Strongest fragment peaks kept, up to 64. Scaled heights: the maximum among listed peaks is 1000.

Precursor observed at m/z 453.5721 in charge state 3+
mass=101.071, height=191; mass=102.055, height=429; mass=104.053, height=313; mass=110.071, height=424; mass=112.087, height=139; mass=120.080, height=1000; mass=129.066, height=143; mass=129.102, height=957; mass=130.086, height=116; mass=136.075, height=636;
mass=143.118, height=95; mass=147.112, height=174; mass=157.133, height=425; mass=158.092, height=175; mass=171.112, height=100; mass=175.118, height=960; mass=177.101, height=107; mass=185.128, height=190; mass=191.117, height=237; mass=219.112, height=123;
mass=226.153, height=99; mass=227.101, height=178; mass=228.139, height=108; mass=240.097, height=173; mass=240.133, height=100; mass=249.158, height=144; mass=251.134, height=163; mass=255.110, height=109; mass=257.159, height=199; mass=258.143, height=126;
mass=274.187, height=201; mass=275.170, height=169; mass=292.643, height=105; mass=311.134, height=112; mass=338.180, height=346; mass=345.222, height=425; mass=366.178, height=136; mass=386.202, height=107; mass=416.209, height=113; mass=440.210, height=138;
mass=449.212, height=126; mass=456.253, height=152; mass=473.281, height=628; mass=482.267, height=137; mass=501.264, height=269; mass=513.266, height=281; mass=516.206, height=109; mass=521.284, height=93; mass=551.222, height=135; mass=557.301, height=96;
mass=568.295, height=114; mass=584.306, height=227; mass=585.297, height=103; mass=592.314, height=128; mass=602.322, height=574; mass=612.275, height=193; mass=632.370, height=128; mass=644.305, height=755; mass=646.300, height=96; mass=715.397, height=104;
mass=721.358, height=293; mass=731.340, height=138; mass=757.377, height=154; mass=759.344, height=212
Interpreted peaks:
y1	175.118
y2	274.187
y3	345.222
y4	473.281
y5	602.322
y6	715.397
b2	226.153
b5	513.266
b6	644.305
b7	757.377
y1-NH3	158.092
y2-NH3	257.159
y4-NH3	456.253
y5-H2O	584.306
y5-NH3	585.297
imm(Q)	101.071
imm(E)	102.055
imm(M)	104.053
imm(R-NH3)	112.087
Match: KPETGMIEQAVR (0.99)
PTMs: none
Calculated mass: 1357.7024 Da
Precursor error: -5.8 ppm
Cleavages seen: 8 of 11
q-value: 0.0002
Source protein: lipopolysaccharide heptosyltransferase II (gmhB, A0A0K2GGF9)
Protein's organism: Nitrospira moscoviensis
Measured neutral mass: 1357.694 Da

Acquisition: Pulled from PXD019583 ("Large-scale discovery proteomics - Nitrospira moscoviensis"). The sample derives from Nitrospira moscoviensis. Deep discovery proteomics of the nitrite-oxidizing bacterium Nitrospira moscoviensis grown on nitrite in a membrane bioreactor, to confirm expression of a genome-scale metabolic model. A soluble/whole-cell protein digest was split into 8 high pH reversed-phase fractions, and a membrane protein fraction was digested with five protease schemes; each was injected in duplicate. Sample conditions: run type: fraction series; strain: M-1; genome: NZ_CP011801.1; material: cells; medium: NOB mineral salts medium with nitrite; setting: membrane bioreactor, steady state; extract: soluble protein fraction, high pH reversed-phase fractionated; fraction: high pH fraction 3. Digestion enzyme: trypsin. The instrument in this experiment was Q Exactive.